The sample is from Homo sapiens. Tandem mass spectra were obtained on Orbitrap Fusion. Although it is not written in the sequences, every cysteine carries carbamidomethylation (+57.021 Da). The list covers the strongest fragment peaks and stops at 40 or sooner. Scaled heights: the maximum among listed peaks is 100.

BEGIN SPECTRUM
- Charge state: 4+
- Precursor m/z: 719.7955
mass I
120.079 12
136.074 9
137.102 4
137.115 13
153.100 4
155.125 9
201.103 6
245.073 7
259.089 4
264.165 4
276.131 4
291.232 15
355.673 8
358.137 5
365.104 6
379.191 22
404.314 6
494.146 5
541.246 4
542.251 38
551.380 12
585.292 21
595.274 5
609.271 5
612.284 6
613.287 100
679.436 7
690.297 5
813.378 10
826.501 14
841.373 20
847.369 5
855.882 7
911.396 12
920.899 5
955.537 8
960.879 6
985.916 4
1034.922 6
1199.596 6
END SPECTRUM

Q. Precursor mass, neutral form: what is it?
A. The m/z less the proton mass (1.00728), all multiplied by 4, is 2875.153 Da.

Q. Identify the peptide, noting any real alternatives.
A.
* R[Label:13C(6)15N(4)]PDYAPMES[Phospho]S[Phospho]DEEDEEFQFIK[Label:13C(6)15N(2)]K[Label:13C(6)15N(2)] | confident, 99%

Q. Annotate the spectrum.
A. 155.125 = y1+; 291.232 = y2+; 404.314 = y3+; 551.380 = y4+; 679.436 = y5+; 826.501 = y6+; 955.537 = y7+; 264.165 = b2+; 379.191 = b3+; 542.251 = b4+; 613.287 = b5+; 355.673 = b6++; 841.373 = b7+; 137.115 = y1-H2O+; 595.274 = b5-H2O+; 585.292 = a5+; 813.378 = a7+; 245.073 = internal-DE; 259.089 = internal-EE; 276.131 = internal-FQ; 358.137 = internal-PME; 120.079 = imm(F); 136.074 = imm(Y)

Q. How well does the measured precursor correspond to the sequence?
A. Theoretical m/z 719.7960; mass error -0.6 ppm.

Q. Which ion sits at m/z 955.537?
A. The ion y7+ accounts for m/z 955.537: the last 7 residues (EFQFIKK), charge 1+.